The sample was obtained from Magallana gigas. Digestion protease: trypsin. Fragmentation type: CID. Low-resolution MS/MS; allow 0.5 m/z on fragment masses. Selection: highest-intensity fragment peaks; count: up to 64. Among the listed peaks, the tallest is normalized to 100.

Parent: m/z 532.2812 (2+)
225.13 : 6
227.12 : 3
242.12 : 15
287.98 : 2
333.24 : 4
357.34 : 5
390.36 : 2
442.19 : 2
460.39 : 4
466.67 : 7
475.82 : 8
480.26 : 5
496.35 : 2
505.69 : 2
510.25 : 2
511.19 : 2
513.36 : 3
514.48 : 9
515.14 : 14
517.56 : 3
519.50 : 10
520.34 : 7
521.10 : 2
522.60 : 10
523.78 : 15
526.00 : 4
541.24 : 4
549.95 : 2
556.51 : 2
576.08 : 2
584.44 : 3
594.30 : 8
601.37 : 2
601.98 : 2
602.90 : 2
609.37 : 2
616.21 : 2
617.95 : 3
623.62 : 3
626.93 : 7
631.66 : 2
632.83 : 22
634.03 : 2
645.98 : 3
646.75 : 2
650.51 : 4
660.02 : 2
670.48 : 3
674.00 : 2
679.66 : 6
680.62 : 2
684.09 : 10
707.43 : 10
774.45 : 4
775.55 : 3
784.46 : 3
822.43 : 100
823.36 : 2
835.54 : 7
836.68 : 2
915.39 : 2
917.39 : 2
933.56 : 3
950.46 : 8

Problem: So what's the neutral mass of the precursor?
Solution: The m/z less the proton mass (1.00728), all multiplied by 2, is 1062.548 Da.

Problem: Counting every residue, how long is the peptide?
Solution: Number of residues: 8.

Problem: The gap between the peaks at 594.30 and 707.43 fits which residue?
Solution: The gap amounts to 113.13; the matching residue is leucine or isoleucine (L/I) at residue mass 113.08.

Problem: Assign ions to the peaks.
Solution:
- b2-NH3, 225.13
- b2, 242.12
- y2, 333.24
- y7(2+), 475.82
- y3, 480.26
- b5, 584.44
- y4, 594.30
- y5, 707.43
- y6, 822.43
- y6 13C, 823.36
- b7, 917.39
- y7, 950.46

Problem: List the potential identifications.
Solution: IQDINFWK
Certainty: 99%